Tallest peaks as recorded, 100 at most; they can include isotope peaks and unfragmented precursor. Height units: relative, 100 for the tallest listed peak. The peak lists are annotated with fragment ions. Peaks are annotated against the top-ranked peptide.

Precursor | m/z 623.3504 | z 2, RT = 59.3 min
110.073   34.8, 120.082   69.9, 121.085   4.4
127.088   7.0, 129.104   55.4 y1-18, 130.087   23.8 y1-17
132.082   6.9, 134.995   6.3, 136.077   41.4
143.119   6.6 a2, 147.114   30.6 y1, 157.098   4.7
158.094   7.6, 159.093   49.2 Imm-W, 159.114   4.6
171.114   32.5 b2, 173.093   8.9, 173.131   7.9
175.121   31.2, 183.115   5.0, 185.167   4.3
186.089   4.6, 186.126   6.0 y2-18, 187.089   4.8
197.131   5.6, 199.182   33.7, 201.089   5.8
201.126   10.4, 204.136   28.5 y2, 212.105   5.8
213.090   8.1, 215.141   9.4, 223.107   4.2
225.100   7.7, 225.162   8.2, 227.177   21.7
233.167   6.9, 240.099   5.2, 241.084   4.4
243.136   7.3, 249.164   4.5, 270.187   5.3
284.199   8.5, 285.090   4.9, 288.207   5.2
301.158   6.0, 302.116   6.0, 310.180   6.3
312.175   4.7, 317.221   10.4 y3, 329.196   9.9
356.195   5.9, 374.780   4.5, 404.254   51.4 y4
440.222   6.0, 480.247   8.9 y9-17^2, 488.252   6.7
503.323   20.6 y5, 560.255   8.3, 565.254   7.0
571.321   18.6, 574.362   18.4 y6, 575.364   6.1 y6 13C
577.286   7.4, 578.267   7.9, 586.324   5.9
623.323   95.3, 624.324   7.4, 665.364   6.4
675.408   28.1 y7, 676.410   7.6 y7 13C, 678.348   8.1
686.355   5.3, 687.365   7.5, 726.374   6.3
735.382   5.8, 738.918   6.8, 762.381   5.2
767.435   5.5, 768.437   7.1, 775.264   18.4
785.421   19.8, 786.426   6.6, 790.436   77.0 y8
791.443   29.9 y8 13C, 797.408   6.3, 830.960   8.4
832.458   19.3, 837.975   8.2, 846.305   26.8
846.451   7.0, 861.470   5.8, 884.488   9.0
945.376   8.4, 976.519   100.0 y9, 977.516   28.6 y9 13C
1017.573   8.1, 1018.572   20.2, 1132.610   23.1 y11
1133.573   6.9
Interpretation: LGVWDTAVSLGK
P(correct): 99%
Not ruled out: n/a
Mods: none
Molecular formula: C57H92N14O17
Calculated mass: 1244.6765 Da
Precursor mass error: +7.8 ppm
Backbone bonds with an ion: 11 of 11
From protein: Retroviral-like aspartic protease 1 (ASPRV1, Q53RT3)
Position in protein: 254-265
Organism: Homo sapiens
Precursor neutral mass: 1244.686 Da
Order not shown by the fragments: none

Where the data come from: The material is from Homo sapiens. Tandem mass spectra were obtained by HCD.